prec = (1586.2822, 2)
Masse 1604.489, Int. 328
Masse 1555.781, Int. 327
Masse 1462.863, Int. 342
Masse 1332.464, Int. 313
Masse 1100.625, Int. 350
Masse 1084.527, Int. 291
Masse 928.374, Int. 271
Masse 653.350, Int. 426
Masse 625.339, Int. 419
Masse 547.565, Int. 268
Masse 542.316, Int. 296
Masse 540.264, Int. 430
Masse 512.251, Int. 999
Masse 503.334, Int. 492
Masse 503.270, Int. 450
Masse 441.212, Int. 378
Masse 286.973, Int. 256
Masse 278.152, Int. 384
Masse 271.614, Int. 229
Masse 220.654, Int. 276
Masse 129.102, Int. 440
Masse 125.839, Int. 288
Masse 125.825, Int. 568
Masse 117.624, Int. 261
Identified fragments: 512.251 y4, 129.102 y1-H2O, 653.350 b6-H2O, 625.339 y5, 278.152 y2, 441.212 y3, 1100.625 b10
Top hit: VLDELTLSKTDLEM(+15.99)QIESLNEELAYMK 0.60; another sequence or form 0.40

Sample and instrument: The study covers Mycobacterium tuberculosis and Homo sapiens. Experimental condition: extract: FASP tryptic digest. For digestion, trypsin was used. Spectra were acquired by HCD fragmentation; the instrument was Q Exactive.